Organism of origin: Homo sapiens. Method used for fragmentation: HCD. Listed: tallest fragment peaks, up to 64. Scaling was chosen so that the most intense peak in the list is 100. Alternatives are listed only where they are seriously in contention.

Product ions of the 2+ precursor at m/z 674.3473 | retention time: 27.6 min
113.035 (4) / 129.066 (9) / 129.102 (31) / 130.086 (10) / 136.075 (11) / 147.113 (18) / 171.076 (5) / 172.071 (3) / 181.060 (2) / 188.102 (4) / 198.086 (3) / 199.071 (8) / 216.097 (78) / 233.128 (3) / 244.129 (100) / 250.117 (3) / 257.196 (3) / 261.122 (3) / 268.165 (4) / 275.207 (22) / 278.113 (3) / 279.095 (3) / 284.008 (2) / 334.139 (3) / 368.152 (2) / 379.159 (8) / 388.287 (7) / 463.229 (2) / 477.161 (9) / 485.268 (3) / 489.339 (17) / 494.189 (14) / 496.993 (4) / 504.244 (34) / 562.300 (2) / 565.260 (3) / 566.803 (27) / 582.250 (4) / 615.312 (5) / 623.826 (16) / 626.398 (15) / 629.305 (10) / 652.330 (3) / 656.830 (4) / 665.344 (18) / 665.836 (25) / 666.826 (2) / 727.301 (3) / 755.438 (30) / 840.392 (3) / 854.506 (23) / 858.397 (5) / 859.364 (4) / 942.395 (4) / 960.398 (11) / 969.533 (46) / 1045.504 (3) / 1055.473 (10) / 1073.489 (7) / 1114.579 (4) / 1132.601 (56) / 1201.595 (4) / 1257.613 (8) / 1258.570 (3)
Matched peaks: y1 (147.113), y2 (275.207), y3 (388.287), y4 (489.339), y5 (626.398), y6 (755.438), y7 (854.506), y8 (969.533), y8++ (485.268), y9 (1132.601), y9++ (566.803), y10++ (623.826), b2 (216.097), b3 (379.159), b4 (494.189), b7 (859.364), b8 (960.398), b9 (1073.489), b10 (1201.595), y1-H2O (129.102), y1-NH3 (130.086), y2-H2O (257.196), y9-H2O (1114.579), y10-NH3++ (615.312), b2-H2O (198.086), b2-NH3 (199.071), b4-NH3 (477.161), b8-H2O (942.395), b9-H2O (1055.473), a2 (188.102), parent-H2O++ (665.344), parent-NH3++ (665.836), int. NY-CO (250.117), int. NY (278.113), int. YD (279.095), imm. Y (136.075)
Proposed peptides:
1. TNYDVEHTIKK: 99%
Mods: none | Chemical formula: C59H94N16O20 | Calculated monoisotopic mass: 1346.6830 Da | Precursor mass error: -2.2 ppm | Protein's organism: Homo sapiens